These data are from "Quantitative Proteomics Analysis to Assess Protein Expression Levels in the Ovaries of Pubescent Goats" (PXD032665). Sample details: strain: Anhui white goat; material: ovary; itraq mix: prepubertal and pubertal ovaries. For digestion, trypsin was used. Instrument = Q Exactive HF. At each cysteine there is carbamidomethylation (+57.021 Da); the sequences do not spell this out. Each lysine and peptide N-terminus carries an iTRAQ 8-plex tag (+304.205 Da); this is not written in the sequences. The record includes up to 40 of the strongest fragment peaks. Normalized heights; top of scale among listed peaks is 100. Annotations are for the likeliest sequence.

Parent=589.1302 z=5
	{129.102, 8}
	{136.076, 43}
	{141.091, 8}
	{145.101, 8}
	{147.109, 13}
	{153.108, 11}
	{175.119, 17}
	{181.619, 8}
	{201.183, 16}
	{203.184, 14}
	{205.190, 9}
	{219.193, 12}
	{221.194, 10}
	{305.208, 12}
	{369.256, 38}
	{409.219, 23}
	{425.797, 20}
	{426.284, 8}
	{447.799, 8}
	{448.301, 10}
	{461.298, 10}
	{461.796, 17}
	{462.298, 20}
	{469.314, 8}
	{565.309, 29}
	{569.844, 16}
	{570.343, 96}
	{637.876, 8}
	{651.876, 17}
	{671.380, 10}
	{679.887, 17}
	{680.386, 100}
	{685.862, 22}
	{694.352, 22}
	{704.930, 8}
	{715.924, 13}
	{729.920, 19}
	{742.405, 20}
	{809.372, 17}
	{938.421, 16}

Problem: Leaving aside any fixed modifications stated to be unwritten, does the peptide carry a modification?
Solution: No, there is none to report.

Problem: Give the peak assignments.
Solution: 175.119 -> y1+, 409.219 -> y3+, 565.309 -> y5+, 694.352 -> y6+, 809.372 -> y7+, 938.421 -> y8+, 685.862 -> y9++, 742.405 -> y10++, 369.256 -> b1++, 425.797 -> b2++, 469.314 -> b3++, 570.343 -> b5++, 651.876 -> b6++, 680.386 -> b7++, 729.920 -> b8++, 671.380 -> b7-H2O++, 136.076 -> imm(Y)

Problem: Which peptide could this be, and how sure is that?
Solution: KLSSDYGVLKEDEGVAYR, 0.99